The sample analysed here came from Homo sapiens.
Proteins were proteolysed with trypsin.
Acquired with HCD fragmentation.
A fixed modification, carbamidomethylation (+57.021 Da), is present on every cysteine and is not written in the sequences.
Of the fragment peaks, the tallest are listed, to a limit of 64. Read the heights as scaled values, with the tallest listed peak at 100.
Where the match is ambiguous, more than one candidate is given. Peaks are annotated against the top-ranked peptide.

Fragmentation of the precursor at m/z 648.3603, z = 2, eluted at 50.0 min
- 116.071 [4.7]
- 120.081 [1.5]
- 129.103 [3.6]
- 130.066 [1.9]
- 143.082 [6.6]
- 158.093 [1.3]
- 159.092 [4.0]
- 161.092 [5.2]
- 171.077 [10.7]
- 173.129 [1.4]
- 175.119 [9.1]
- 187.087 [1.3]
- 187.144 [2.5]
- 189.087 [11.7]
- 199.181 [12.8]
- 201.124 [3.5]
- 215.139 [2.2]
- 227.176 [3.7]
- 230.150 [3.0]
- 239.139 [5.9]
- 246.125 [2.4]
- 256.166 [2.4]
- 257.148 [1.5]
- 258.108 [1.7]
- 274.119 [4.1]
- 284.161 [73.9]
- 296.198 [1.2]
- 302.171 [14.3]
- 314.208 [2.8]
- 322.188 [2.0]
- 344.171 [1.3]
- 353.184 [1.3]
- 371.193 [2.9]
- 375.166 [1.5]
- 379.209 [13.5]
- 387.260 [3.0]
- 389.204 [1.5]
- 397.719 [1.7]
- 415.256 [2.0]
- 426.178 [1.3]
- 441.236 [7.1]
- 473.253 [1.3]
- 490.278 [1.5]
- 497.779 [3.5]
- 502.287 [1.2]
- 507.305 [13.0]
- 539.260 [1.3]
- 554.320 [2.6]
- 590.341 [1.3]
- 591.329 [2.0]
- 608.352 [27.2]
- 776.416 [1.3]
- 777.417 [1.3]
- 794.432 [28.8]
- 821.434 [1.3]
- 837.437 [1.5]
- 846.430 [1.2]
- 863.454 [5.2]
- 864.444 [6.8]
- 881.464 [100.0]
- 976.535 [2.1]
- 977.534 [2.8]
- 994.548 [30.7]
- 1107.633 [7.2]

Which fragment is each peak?
F immonium 120.081 | y(1)-NH3 158.093 | W immonium 159.092 | a(2) 161.092 | b(2)-H2O 171.077 | int(IS-CO) 173.129 | y(1) 175.119 | int(TL-CO) 187.144 | b(2) 189.087 | int(LI-CO) 199.181 | int(IS) 201.124 | int(TL) 215.139 | int(LI) 227.176 | int(TK) 230.150 | int(SW-CO) 246.125 | int(SW) 274.119 | b(3)-H2O 284.161 | int(LIS-H2O) 296.198 | b(3) 302.171 | int(LIS) 314.208 | y(2) 322.188 | int(SWT) 375.166 | y(3) 379.209 | a(4) 387.260 | y(6)-NH3++ 389.204 | y(6)++ 397.719 | b(4) 415.256 | y(7)++ 441.236 | int(WTKG) 473.253 | y(4)-NH3 490.278 | y(8)++ 497.779 | b(5) 502.287 | y(4) 507.305 | y(9)++ 554.320 | y(5)-H2O 590.341 | y(5)-NH3 591.329 | y(5) 608.352 | y(6)-H2O 776.416 | y(6) 794.432 | y(7)-H2O 863.454 | y(7)-NH3 864.444 | y(7) 881.464 | y(8)-H2O 976.535 | y(8) 994.548 | y(9) 1107.633

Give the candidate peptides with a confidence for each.
  STLISWTKGFR (near certain, 99%)

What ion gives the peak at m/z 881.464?
m/z 881.464, ion y(7), the last 7 residues (SWTKGFR), charge 1+.

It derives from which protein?
Hexokinase-3 (HK3, P52790), residues 179 to 189.

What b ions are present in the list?
b2, b3, b4 and b5.

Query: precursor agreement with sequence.
Calculated m/z: 648.3590; error: +2.1 ppm.